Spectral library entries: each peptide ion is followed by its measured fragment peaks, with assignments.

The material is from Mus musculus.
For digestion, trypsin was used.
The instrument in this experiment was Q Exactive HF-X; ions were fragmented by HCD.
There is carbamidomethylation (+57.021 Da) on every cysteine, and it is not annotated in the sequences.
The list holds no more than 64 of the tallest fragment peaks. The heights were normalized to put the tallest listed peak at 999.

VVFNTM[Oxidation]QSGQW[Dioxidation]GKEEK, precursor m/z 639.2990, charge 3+
101.071	97	immonium Q
110.072	99	?
120.081	317	immonium F
129.103	198	y1-H2O
130.086	50	y1-NH3
136.076	58	?
147.113	154	y1
171.149	999	a2
173.129	59	?
175.120	178	?
185.165	75	?
187.144	47	?
197.129	36	?
199.144	473	b2
201.124	204	?
213.160	42	?
216.071	152	?
216.098	54	NT internal
219.150	37	?
229.118	47	?
232.140	41	?
262.118	80	FN internal
276.156	76	y2
303.913	71	?
303.958	41	?
327.202	43	?
341.181	37	?
405.202	38	y3
540.754	36	y9++
567.259	43	?
567.585	81	?
590.313	57	y5
622.266	65	?
625.001	39	?
633.652	40	?
678.300	85	y11++
696.825	51	y12-CH4SO++
719.814	38	y12-H2O++
728.825	172	y12++
744.848	48	?
745.342	112	?
753.849	38	y13-CH4SO++
754.849	41	?
776.841	39	y13-H2O++
777.336	74	y13-NH3++
785.844	183	y13++
794.879	59	?
808.391	50	y6
815.392	39	?
818.860	72	?
827.377	230	y14-CH4SO++
849.893	51	?
850.389	121	?
850.875	217	y14-NH3++
851.366	85	?
859.378	516	y14++
876.918	41	y15-CH4SO++
908.911	72	y15++
920.461	43	?
993.458	75	y8
1049.497	39	?
1080.492	103	y9
1191.523	36	y10-NH3
1208.556	48	y10
P(correct): 90%

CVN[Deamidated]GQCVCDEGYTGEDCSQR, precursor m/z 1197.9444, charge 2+
112.110	57	?
130.394	46	?
133.043	108	a1
141.103	74	?
169.098	56	?
170.195	50	?
175.119	185	y1
178.053	49	?
183.679	54	?
195.990	53	?
232.111	653	a2
260.081	46	?
260.106	312	b2
301.115	179	N[Deamidated]GQ internal
301.465	51	?
303.178	97	y2
303.907	205	?
303.951	292	?
346.116	71	GQC internal
375.134	123	b3
390.209	250	y3
432.157	83	b4
449.181	111	?
461.145	188	N[Deamidated]GQC internal
469.205	111	?
515.190	69	?
532.214	83	?
543.188	115	b5-NH3
550.241	481	y4
560.214	327	b5
577.247	55	?
629.231	71	?
665.270	402	y5
702.235	74	b6-H2O
703.220	112	b6-NH3
720.249	278	b6
728.300	114	?
774.285	60	?
791.311	69	?
794.312	170	y6
802.278	65	b7-NH3
819.315	229	b7
835.278	64	?
851.332	769	y7
934.348	88	?
952.380	999	y8
964.311	79	?
979.343	80	b8
1011.389	73	?
1068.390	119	y18++
1094.367	104	b9
1115.442	303	y9
1172.470	679	y10
1174.448	135	?
1188.934	112	precursor-H2O++
1189.419	194	precursor-NH3++
1223.430	62	?
1283.490	82	y11-H2O
1301.506	314	y11
1416.528	350	y12
1576.566	679	y13
1675.617	130	y14
2422.687	71	?
P(correct): 99%